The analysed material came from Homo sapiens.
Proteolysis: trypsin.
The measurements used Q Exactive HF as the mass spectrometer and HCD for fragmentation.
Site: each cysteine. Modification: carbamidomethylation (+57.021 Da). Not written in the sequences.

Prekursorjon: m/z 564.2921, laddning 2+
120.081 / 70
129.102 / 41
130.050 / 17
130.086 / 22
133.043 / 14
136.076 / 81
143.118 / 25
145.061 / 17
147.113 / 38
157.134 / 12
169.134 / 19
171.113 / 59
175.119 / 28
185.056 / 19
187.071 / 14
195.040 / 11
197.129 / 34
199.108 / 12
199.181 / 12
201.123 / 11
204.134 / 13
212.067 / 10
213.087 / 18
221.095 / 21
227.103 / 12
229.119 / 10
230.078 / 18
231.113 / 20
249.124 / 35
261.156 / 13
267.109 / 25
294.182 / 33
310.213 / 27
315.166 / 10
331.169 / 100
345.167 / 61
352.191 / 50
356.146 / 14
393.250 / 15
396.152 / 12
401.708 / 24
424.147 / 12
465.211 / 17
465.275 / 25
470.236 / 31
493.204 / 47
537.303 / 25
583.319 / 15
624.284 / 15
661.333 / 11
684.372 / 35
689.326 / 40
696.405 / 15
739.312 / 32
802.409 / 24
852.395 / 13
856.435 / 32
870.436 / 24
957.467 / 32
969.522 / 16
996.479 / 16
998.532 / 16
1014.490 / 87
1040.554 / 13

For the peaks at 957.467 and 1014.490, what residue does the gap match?
The gap equals 57.023 and corresponds to glycine (G), which has a residue mass of 57.021.

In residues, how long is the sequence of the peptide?
Residues: 11.

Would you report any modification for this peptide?
Negative.

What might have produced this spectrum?
IGSGEFGSVFK
How sure: confident, 99%

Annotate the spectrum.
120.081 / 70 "immonium F"
129.102 / 41 "y1-H2O"
130.050 / 17 "?"
130.086 / 22 "y1-NH3"
133.043 / 14 "?"
136.076 / 81 "?"
143.118 / 25 "a2"
145.061 / 17 "?"
147.113 / 38 "y1"
157.134 / 12 "?"
169.134 / 19 "?"
171.113 / 59 "b2"
175.119 / 28 "?"
185.056 / 19 "?"
187.071 / 14 "?"
195.040 / 11 "?"
197.129 / 34 "?"
199.108 / 12 "?"
199.181 / 12 "?"
201.123 / 11 "?"
204.134 / 13 "?"
212.067 / 10 "?"
213.087 / 18 "?"
221.095 / 21 "?"
227.103 / 12 "?"
229.119 / 10 "?"
230.078 / 18 "?"
231.113 / 20 "?"
249.124 / 35 "?"
261.156 / 13 "?"
267.109 / 25 "?"
294.182 / 33 "y2"
310.213 / 27 "?"
315.166 / 10 "b4"
331.169 / 100 "?"
345.167 / 61 "?"
352.191 / 50 "?"
356.146 / 14 "?"
393.250 / 15 "y3"
396.152 / 12 "?"
401.708 / 24 "?"
424.147 / 12 "?"
465.211 / 17 "?"
465.275 / 25 "?"
470.236 / 31 "y9-H2O++"
493.204 / 47 "?"
537.303 / 25 "y5"
583.319 / 15 "?"
624.284 / 15 "?"
661.333 / 11 "?"
684.372 / 35 "y6"
689.326 / 40 "?"
696.405 / 15 "?"
739.312 / 32 "?"
802.409 / 24 "?"
852.395 / 13 "?"
856.435 / 32 "?"
870.436 / 24 "y8"
957.467 / 32 "y9"
969.522 / 16 "?"
996.479 / 16 "y10-H2O"
998.532 / 16 "?"
1014.490 / 87 "y10"
1040.554 / 13 "?"
Probable co-eluting peptide: DNNGSYALCLLHEGK, 3+, precursor 564.27. Ions: y2 204.13, b2 230.08, y5 583.32, y6 696.41, y7 856.44, y8 969.52, y9 1040.55